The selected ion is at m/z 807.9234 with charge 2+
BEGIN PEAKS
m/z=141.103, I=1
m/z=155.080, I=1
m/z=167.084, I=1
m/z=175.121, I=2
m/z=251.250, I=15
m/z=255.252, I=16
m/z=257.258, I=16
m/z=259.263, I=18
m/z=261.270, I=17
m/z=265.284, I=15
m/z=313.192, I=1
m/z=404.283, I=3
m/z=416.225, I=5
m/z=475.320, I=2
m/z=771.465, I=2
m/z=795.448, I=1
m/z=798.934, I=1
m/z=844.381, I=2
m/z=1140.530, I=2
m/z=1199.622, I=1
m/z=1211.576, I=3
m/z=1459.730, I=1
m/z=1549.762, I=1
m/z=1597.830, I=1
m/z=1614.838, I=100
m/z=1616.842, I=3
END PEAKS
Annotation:
| m/z | ion |
|---|---|
| 175.121 | y1 |
| 416.225 | y4 |
| 844.381 | y8 |
| 1140.530 | y11 |
| 1211.576 | y12 |
| 404.283 | b1 |
| 475.320 | b2 |
| 771.465 | b5 |
| 1199.622 | b9 |
| 1614.838 | prec |
Ranked matches: {"[+304.2071]-VAPAQPSEDGPSR": "90%"}
Modifications: a TMTpro tag on the N-terminus
Calculated monoisotopic mass: 1613.8334 Da
Share of listed intensity explained: 52%
Protein: Eukaryotic translation initiation factor 4B (Eif4b, G3IH96)
Residues: 517-529

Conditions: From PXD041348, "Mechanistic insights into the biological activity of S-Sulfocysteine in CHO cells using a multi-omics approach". Taxonomy: Cricetulus griseus. Experimental condition: run type: fraction series; strain: CHO-K1 GS; material: cells; extract: tryptic peptides, high pH reversed-phase fraction; fraction: fraction 1. Proteolytic enzyme: trypsin. Analysis was carried out on timsTOF Pro.